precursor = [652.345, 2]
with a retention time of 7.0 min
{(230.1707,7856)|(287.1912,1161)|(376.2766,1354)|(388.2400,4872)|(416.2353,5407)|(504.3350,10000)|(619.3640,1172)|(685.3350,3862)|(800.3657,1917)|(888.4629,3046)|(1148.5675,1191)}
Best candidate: [TMT6plex]-GEPGDN[Deamidated]GAK[TMT6plex] (secure)
Mods: a TMT 6/10/11-plex tag on the N-terminus, deamidation on N6 and a TMT 6/10/11-plex tag on K9 | Molecular formula: C49[13C]8H92N12[15N]2O20 | Calculated monoisotopic mass: 1302.6821 Da | Bonds covered: 5 of 8 | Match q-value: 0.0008 | Protein: Chihuahua (col1a1a, Q6U1J5) | Protein's organism: Danio rerio | Measured neutral mass: 1302.675 Da | Order not shown by the fragments: P3-D5, G7-A8
Peak identities: 230.1707 = cleaved tag, 287.1912 = b1, 376.2766 = y1, 388.2400 = a2, 416.2353 = b2, 504.3350 = y3, 619.3640 = y4, 685.3350 = b5, 800.3657 = b6, 888.4629 = y7

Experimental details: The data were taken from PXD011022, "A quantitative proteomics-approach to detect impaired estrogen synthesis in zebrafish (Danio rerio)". The sample is from Danio rerio. Sample conditions: material: testis; time: 21 days exposure. The proteins underwent trypsin digestion. Acquisition was done on Q Exactive.